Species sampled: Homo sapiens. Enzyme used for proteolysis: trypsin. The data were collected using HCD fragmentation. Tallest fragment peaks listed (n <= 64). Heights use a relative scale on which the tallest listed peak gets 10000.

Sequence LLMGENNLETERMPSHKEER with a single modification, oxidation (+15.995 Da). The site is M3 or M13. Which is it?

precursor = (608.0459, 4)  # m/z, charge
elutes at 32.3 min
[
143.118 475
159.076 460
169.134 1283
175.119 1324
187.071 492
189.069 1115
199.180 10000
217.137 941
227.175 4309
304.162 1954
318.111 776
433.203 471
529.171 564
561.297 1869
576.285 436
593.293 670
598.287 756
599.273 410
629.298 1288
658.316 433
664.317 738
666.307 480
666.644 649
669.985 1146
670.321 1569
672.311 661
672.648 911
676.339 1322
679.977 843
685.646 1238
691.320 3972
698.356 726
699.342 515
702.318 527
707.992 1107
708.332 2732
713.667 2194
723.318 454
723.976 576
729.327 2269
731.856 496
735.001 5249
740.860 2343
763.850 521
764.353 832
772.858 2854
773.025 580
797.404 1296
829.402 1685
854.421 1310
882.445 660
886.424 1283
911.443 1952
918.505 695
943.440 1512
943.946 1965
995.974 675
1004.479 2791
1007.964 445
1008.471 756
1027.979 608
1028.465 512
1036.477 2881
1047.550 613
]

The modification must be on M13, not on M3, to fit y17+++ at 691.320, y12++ at 772.858 and y17++ at 1036.477. Site = M13; peptide = LLMGENNLETERM[+15.9949]PSHKEER.

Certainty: 0.99
Matched peaks:
175.119  y1 +R
304.162  y2 +E
433.203  y3 +E
561.297  y4 +K
698.356  y5 +H
882.445  y7 +PS
593.293  y9++ +RM[+15.9949]
708.332  y11++ +TE
772.858  y12++ +E
829.402  y13++ +L
886.424  y14++ +N
943.440  y15++ +N
629.298  y15+++
1007.964  y16++ +E
672.311  y16+++
1036.477  y17++ +G
691.320  y17+++
735.001  y18+++ +M
227.175  b2 +LL
658.316  b6
676.339  y11-CH4SO++
740.860  y12-CH4SO++
763.850  y12-H2O++
764.353  y12-NH3++
797.404  y13-CH4SO++
854.421  y14-CH4SO++
911.443  y15-CH4SO++
1004.479  y17-CH4SO++
199.180  a2
159.076  int(GE-CO)
187.071  int(GE)
189.069  int(MG)
318.111  int(MGE)
672.648  y16+++ M+1
943.946  y15++ M+1
1008.471  y16++ M+1